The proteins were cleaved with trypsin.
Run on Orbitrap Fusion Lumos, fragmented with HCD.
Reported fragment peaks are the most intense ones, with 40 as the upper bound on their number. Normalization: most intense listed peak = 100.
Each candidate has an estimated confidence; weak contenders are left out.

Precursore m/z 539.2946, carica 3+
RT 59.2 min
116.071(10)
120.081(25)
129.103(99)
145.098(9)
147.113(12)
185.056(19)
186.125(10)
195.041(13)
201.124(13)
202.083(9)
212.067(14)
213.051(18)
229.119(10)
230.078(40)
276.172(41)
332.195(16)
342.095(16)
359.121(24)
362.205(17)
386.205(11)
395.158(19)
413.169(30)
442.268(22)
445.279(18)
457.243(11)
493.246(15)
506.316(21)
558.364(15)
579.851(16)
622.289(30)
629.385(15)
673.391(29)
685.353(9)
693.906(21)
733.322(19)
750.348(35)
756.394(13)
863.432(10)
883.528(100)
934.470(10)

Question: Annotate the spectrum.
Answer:
147.113  y1
332.195  y3
445.279  y4
558.364  y5
673.391  y6
883.528  y8
442.268  y8^2
506.316  y9^2
579.851  y10^2
629.385  y11^2
693.906  y12^2
230.078  b2
359.121  b3
129.103  y1-18
201.124  y2-17
212.067  b2-18
213.051  b2-17
342.095  b3-17
202.083  a2
229.119  internal EV
276.172  internal FK
120.081  immonium F

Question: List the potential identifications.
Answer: DNEVFKPIDLINAK, high

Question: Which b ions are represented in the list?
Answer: b2 and b3.

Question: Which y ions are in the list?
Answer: y1, y3, y4, y5, y6, y8, y9, y10, y11 and y12.

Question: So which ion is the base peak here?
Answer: m/z 883.528 = y8; the last 8 residues (PIDLINAK), charge 1+.

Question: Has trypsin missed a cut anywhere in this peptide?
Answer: Missed cleavages: none.